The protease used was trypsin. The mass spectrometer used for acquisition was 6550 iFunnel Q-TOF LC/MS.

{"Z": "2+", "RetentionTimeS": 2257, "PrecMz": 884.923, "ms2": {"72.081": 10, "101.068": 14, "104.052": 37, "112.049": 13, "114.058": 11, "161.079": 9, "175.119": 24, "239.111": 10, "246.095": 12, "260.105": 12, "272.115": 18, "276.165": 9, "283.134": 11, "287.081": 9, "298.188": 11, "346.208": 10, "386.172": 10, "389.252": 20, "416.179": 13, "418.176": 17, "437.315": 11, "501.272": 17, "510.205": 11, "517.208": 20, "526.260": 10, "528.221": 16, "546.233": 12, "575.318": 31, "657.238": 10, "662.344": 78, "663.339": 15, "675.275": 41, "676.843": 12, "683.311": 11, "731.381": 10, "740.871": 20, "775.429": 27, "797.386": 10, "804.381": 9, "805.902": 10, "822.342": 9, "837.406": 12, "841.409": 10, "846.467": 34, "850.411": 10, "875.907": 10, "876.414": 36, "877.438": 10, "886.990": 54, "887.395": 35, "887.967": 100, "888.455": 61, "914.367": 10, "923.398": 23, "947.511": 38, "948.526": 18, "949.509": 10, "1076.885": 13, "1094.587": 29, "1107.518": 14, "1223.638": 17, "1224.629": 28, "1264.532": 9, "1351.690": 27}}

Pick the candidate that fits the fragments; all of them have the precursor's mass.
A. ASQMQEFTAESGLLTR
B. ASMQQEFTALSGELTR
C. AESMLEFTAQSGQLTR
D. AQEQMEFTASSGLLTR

B fits best. Totals of matched b and y ions: 15 for A, 18 for B, 3 for C and 3 for D.

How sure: very strong
Assigned peaks:
mz,ion
175.119,y1
276.165,y2
389.252,y3
575.318,y5
662.344,y6
775.429,y7
846.467,y8
947.511,y9
1094.587,y10
1223.638,y11
1351.690,y12
805.902,y14 2+
418.176,b4
546.233,b5
675.275,b6
822.342,b7
923.398,b8
1107.518,b10
501.272,y4-NH3
731.381,y13-H2O 2+
797.386,y14-NH3 2+
528.221,b5-H2O
876.414,prec-NH3 2+
260.105,int MQ
517.208,int MQQE
104.052,immonium M